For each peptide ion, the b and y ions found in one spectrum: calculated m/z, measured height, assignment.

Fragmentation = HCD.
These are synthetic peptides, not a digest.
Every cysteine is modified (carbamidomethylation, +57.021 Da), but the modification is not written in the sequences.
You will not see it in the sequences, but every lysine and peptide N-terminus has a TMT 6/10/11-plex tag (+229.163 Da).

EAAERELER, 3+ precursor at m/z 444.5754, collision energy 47
175.119 : 100 y1
430.250 : 69 b2
359.213 : 61 b1
501.287 : 38 b3
546.288 : 23 y4
417.246 : 20 y3
393.719 : 18 b5(2+)
304.162 : 15 y2
630.330 : 13 b4
458.240 : 12 b6(2+)
487.257 : 11 y8(2+)
351.698 : 7 y5(2+)
451.738 : 2 y7(2+)
973.506 : 2 y8

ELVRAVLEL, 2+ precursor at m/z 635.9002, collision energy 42
364.237 : 100 b4(2+)
472.297 : 96 b2
359.213 : 80 b1
571.365 : 80 b3
570.353 : 69 b8(2+)
449.290 : 47 b6(2+)
799.504 : 40 y7
912.588 : 38 y8
505.832 : 35 b7(2+)
399.755 : 33 b5(2+)
132.102 : 22 y1
261.145 : 22 y2
473.297 : 22 y4
400.255 : 18 y7(2+)
700.435 : 11 y6
897.572 : 9 b6
727.466 : 7 b4
798.503 : 5 b5
374.229 : 4 y3
1010.656 : 4 b7

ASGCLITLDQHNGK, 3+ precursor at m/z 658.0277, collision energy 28
547.340 : 100 y3
342.703 : 57 y4(2+)
433.297 : 53 y2
718.376 : 47 b5
684.399 : 44 y4
831.460 : 33 b6
1160.618 : 31 b9
406.732 : 22 y5(2+)
927.485 : 22 y6
605.291 : 21 b4
464.246 : 20 y6(2+)
932.507 : 17 b7
1288.677 : 17 b10
713.372 : 16 b11(2+)
520.788 : 13 y7(2+)
770.393 : 13 b12(2+)
571.312 : 12 y8(2+)
812.458 : 10 y5
376.276 : 9 y1
1141.616 : 9 y8
301.207 : 6 b1
1040.569 : 6 y7
1045.591 : 4 b8
388.239 : 3 b2

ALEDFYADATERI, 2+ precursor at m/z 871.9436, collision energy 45
658.361 : 100 b4
301.207 : 80 b1
589.330 : 42 y5
805.429 : 42 b5
414.291 : 26 b2
288.203 : 22 y2
543.334 : 20 b3
968.493 : 9 b6
1085.526 : 7 y9
1154.557 : 6 b8
417.246 : 5 y3
518.293 : 3 y4
1039.530 : 3 b7
132.102 : 2 y1
704.357 : 2 y6
938.458 : 2 y8
1329.596 : 2 y11
775.394 : 1 y7
1200.553 : 1 y10

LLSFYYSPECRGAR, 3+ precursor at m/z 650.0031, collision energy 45
543.370 : 100 b3
343.254 : 55 b1
690.439 : 54 b4
456.338 : 46 b2
175.119 : 39 y1
303.178 : 24 y3
853.502 : 21 b5
310.158 : 16 y5(2+)
423.206 : 8 y7(2+)
803.378 : 8 y13(2+)
246.156 : 4 y2
619.309 : 4 y5
845.405 : 4 y7
466.722 : 3 y8(2+)
629.785 : 3 y10(2+)
746.836 : 3 y12(2+)
932.437 : 3 y8
1016.565 : 3 b6
459.279 : 2 y4
548.254 : 2 y9(2+)
703.320 : 2 y11(2+)
1095.500 : 2 y9
823.416 : 1 b11(2+)

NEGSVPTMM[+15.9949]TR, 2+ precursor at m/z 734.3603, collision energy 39
716.378 : 100 b5
617.309 : 69 b4
175.119 : 55 y1
344.213 : 37 b1
473.256 : 31 b2
914.478 : 22 b7
276.167 : 18 y2
530.277 : 14 b3
1045.519 : 8 b8
752.343 : 7 y6
995.465 : 4 y9

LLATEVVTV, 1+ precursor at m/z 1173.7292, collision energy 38
757.466 : 100 b5
343.254 : 93 b1
456.338 : 80 b2
527.375 : 63 b3
628.423 : 42 b4
856.534 : 33 b6
955.603 : 9 b7
219.134 : 2 y2
1056.650 : 1 b8

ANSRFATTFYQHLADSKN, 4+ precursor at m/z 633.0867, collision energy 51
539.796 : 100 b8(2+)
613.330 : 73 b9(2+)
577.351 : 63 y3
301.207 : 51 b1
329.695 : 40 b4(2+)
415.250 : 30 b2
489.272 : 30 b7(2+)
763.415 : 28 y5
694.862 : 21 b10(2+)
502.282 : 17 b3
490.319 : 15 y2
692.378 : 15 y4
438.748 : 12 b6(2+)
133.061 : 11 y1
876.489 : 11 b6
1078.584 : 10 b8
758.891 : 7 b11(2+)
1225.653 : 7 b9
658.383 : 6 b4
382.211 : 2 y5(2+)

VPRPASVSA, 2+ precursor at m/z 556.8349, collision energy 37
329.239 : 100 b1
784.431 : 95 y8
177.087 : 56 y2
512.311 : 36 b8(2+)
419.261 : 24 b6(2+)
468.795 : 17 b7(2+)
531.277 : 17 y6
375.745 : 9 b5(2+)
582.393 : 8 b3
837.514 : 4 b6
936.583 : 4 b7
276.155 : 3 y3
340.226 : 3 b4(2+)
687.378 : 2 y7
363.187 : 1 y4

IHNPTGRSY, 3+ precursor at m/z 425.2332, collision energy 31
680.336 : 100 y6
480.313 : 81 b2
343.254 : 60 b1
583.283 : 46 y5
297.682 : 33 b3(2+)
240.660 : 29 b2(2+)
340.672 : 26 y6(2+)
482.236 : 26 y4
594.356 : 20 b3
425.214 : 8 y3
794.379 : 7 y7
182.081 : 3 y1
269.113 : 2 y2
346.208 : 2 b4(2+)

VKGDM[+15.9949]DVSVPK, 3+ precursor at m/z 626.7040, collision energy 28
473.328 : 100 y2
429.776 : 84 b4(2+)
560.807 : 74 b6(2+)
610.341 : 39 b7(2+)
653.857 : 32 b8(2+)
703.392 : 29 b9(2+)
659.429 : 26 y4
758.497 : 16 y5
237.168 : 10 y2(2+)
572.397 : 10 y3
1020.560 : 6 y7
329.239 : 3 b1
343.752 : 3 b2(2+)
376.276 : 3 y1
503.294 : 3 b5(2+)

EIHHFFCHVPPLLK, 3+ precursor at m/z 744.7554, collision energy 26
796.549 : 100 y5
718.858 : 82 b9(2+)
669.324 : 53 b8(2+)
398.778 : 37 y5(2+)
1436.709 : 14 b9
699.497 : 7 y4
600.795 : 5 b7(2+)
895.618 : 5 y6
746.415 : 3 b4
893.483 : 3 b5
1040.552 : 3 b6
1200.582 : 3 b7
1337.641 : 3 b8
350.252 : 2 y4(2+)
376.276 : 2 y1
489.360 : 2 y2
520.779 : 2 b6(2+)
602.444 : 2 y3
609.356 : 2 b3
743.926 : 2 y10(2+)
767.385 : 2 b10(2+)
447.245 : 1 b5(2+)
472.297 : 1 b2
1032.677 : 1 y7

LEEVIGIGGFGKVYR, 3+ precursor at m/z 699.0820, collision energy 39
601.339 : 100 b3
700.408 : 84 b4
870.513 : 58 b6
1112.641 : 53 y8
1282.747 : 49 y10
698.419 : 48 y11(2+)
175.119 : 47 y1
472.297 : 35 b2
343.254 : 28 b1
1395.831 : 27 y11
813.492 : 26 b5
641.877 : 16 y10(2+)
556.824 : 12 y8(2+)
876.996 : 12 y14(2+)
1225.725 : 12 y9
747.953 : 11 y12(2+)
812.475 : 11 y13(2+)
961.064 : 11 b14(2+)
983.597 : 11 b7
1055.620 : 11 y7
338.182 : 8 y2
613.366 : 8 y9(2+)
851.530 : 8 y5
528.314 : 7 y7(2+)
829.998 : 7 b12(2+)
1040.619 : 7 b8
1097.640 : 7 b9
1494.899 : 6 y12
437.251 : 5 y3
998.598 : 5 y6
879.532 : 4 b13(2+)
426.269 : 3 y5(2+)
1623.942 : 3 y13
499.803 : 2 y6(2+)
1244.709 : 2 b10